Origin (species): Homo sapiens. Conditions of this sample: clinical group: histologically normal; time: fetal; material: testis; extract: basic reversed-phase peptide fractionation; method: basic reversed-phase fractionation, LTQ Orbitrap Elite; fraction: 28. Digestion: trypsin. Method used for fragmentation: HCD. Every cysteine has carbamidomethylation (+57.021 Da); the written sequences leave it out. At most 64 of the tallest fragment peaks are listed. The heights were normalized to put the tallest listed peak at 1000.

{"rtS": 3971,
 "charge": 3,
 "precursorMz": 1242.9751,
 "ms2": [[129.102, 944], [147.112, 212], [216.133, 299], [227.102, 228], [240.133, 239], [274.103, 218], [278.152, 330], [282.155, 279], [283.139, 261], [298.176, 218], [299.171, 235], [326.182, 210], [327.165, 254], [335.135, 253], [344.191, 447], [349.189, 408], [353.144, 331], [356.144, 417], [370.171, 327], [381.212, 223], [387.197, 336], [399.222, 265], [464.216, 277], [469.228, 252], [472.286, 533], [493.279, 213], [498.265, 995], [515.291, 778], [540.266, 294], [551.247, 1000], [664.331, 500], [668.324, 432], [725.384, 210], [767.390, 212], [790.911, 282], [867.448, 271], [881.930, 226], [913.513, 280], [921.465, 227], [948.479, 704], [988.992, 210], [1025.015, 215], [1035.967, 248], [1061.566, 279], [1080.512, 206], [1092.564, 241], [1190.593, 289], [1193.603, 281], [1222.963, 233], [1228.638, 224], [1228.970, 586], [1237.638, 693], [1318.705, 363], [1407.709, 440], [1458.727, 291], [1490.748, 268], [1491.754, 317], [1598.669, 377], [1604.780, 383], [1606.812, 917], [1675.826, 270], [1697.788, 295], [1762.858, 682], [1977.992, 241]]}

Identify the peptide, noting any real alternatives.
[+43.0058]-KQSKPVTTPEEIAQVATISANGDKEIGNIISDAMK - confident

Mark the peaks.
129.102 -> y1-H2O; 147.112 -> y1; 216.133 -> SK internal; 227.102 -> PE internal; 274.103 -> SDA internal; 278.152 -> y2; 282.155 -> b2-H2O; 283.139 -> b2-NH3; 298.176 -> PVT internal; 299.171 -> AQV internal; 326.182 -> QSK-H2O internal; 344.191 -> QSK internal; 349.189 -> y3; 356.144 -> PEE internal; 370.171 -> b3-NH3; 387.197 -> b3; 399.222 -> PVTT internal; 464.216 -> y4; 469.228 -> PEEI internal; 498.265 -> b4-NH3; 515.291 -> b4; 540.266 -> PEEIA internal; 551.247 -> y5; 664.331 -> y6; 668.324 -> PEEIAQ internal; 790.911 -> b14++; 867.448 -> b16-NH3++; 881.930 -> y17++; 913.513 -> b8; 948.479 -> y9; 988.992 -> y19++; 1061.566 -> y10; 1318.705 -> y12; 1407.709 -> y27++; 1490.748 -> y14; 1491.754 -> y14 13C; 1604.780 -> y15; 1606.812 -> y31++; 1675.826 -> y16; 1762.858 -> y17

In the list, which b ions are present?
b3, b4, b8 and b14.